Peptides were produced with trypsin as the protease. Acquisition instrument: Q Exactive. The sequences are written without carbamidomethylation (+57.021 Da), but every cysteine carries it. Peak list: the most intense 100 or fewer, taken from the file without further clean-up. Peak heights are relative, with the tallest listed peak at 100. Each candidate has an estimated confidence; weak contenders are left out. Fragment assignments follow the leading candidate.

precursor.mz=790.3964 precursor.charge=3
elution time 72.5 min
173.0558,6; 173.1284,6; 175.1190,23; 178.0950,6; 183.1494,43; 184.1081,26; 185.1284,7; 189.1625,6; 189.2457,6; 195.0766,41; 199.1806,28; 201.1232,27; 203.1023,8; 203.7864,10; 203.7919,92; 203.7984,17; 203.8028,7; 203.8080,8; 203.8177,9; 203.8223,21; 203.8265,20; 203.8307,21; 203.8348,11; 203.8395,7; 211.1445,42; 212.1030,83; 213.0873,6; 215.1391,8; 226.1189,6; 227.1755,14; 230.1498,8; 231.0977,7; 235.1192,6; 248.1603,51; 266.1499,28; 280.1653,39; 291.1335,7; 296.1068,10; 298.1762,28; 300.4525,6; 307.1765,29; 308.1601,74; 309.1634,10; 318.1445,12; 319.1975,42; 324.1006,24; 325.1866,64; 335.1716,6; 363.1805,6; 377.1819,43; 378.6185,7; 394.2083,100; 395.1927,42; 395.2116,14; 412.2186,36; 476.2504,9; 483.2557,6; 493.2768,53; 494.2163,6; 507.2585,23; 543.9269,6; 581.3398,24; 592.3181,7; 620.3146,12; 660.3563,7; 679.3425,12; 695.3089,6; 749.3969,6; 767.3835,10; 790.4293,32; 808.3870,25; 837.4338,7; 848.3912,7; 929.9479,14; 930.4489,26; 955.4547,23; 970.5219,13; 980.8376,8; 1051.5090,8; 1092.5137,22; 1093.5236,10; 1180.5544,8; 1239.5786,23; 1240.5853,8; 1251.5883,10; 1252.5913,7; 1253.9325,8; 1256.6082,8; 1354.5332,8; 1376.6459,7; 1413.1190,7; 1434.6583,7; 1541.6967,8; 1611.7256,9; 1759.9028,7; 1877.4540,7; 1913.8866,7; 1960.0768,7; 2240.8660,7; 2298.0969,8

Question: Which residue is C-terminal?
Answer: Residue: lysine (K).

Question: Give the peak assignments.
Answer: 173.1284 int LS-CO, 183.1494 int PL-CO, 184.1081 a2, 195.0766 b2-NH3, 201.1232 int LS, 211.1445 int PL, 212.1030 b2, 215.1391 int LT, 230.1498 y2-H2O, 248.1603 y2, 280.1653 int PLS-H2O, 298.1762 int PLS, 307.1765 b3-H2O, 308.1601 b3-NH3, 309.1634 b3-NH3 isotope, 319.1975 y3, 325.1866 b3, 394.2083 b4-H2O, 395.1927 b4-NH3, 395.2116 b4-H2O isotope, 412.2186 b4, 483.2557 int PLTNG, 493.2768 b5-H2O, 507.2585 y5, 620.3146 int PLTNGH, 679.3425 y7, 808.3870 y8, 929.9479 y17++, 930.4489 y17++ isotope, 955.4547 y9, 1092.5137 y10, 1093.5236 y10 isotope, 1239.5786 y11, 1240.5853 y11 isotope, 1376.6459 y12

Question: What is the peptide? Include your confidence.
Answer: {"NPLSVPLTNGHFHFEATGMATK": "confident, 99%"}

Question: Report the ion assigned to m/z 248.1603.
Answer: mz=248.1603; ion=y2; description=the last 2 residues (TK), charge 1+

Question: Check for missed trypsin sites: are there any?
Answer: Zero.

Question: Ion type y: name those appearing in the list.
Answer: y2, y3, y5, y7, y8, y9, y10, y11, y12 and y17.